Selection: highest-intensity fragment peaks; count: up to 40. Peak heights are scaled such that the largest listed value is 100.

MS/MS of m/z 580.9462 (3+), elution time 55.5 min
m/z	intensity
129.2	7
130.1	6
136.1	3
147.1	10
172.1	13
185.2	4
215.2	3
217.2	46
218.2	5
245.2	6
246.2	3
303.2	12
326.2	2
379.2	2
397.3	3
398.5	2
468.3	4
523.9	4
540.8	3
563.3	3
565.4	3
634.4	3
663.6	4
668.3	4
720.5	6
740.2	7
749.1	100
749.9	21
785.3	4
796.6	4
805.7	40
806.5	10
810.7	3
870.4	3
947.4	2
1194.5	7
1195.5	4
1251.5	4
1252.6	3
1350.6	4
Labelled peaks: {"y1-H2O": 129.2, "y1": 147.1, "a2": 217.2, "b2": 245.2, "y3": 303.2, "y5": 565.4, "y12++": 663.6, "y6": 668.3, "y14++": 749.1, "y15++": 805.7, "y8": 870.4}
Leading candidate: MLGNGRLEAMCFDGVK (prob. 99%)
Modifications: none | Molecular formula: C73H121N21O22S3 | Theoretical neutral mass: 1739.8157 Da | Intensity explained: 62% | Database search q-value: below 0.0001 | Protein match: Eukaryotic translation initiation factor 1A, X-chromosomal (Eif1ax, Q8BMJ3) | Residues: 41-56 | Taxon: Mus musculus | Observed mass: 1739.817 Da | Residues whose order the peaks leave open: G3-N4, G5-E8, A9-M10, F12-D13, G14-V15

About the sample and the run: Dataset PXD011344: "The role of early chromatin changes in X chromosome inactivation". The sample material stems from Mus musculus. The sample: strain: TX1072 female embryonic stem cell line or derived clone; material: embryonic stem cell nuclear extract; extract: anti-FLAG immunoprecipitation, on-bead digest. enzyme=trypsin. Mass spectrometer Orbitrap Fusion, fragmentation HCD. Fragment m/z values are accurate only to about 0.5.